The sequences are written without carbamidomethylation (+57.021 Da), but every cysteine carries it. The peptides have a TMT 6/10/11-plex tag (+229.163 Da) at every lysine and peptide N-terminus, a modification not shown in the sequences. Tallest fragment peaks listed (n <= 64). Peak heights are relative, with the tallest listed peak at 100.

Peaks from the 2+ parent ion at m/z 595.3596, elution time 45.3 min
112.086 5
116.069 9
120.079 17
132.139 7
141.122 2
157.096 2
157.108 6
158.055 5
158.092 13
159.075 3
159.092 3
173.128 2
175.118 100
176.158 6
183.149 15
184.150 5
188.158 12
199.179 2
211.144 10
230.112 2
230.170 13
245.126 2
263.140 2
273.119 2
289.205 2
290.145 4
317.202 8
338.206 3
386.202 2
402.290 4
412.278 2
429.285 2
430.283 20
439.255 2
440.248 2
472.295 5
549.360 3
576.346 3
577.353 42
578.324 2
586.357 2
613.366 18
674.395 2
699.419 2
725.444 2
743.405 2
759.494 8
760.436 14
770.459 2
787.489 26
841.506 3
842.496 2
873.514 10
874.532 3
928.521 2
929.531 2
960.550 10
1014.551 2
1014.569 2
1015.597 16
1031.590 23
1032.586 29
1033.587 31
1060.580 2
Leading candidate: SIFPIIDR
Est. probability: 0.99
Monoisotopic mass: 1188.7069 Da
Precursor mass error: -1.9 ppm
Backbone bonds with an ion: 6 of 7
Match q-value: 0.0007
Observed mass: 1188.705 Da
Residues whose order the peaks leave open: P4-I5
Assigned peaks: immonium R-NH3 112.09, immonium F 120.08, y1-H2O+ 157.11, y1-NH3+ 158.09, y1+ 175.12, PI-CO internal 183.15, PI internal 211.14, tag ion 230.17, FP internal 245.13, y2-NH3+ 273.12, a1+ 289.21, y2+ 290.15, b1+ 317.20, y3-NH3+ 386.20, a2+ 402.29, b2-H2O+ 412.28, b2+ 430.28, PIID internal 439.26, a3+ 549.36, b3+ 577.35, prec-H2O++ 586.36, y5+ 613.37, y6-NH3+ 743.41, a5+ 759.49, y6+ 760.44, b5+ 787.49, y7+ 873.51, b7+ 1015.60

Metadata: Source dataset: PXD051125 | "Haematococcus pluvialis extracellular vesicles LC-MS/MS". The sample: organism: Haematococcus pluvialis; material: extracellular vesicles from culture medium; treatment: high light (350 µmol/m2/s) and sodium acetate (45 mM) stress; extract: exosome protein extraction kit, tryptic peptides; method: TMT labelling, HPLC fractionation, LC-MS/MS. The protease used was trypsin.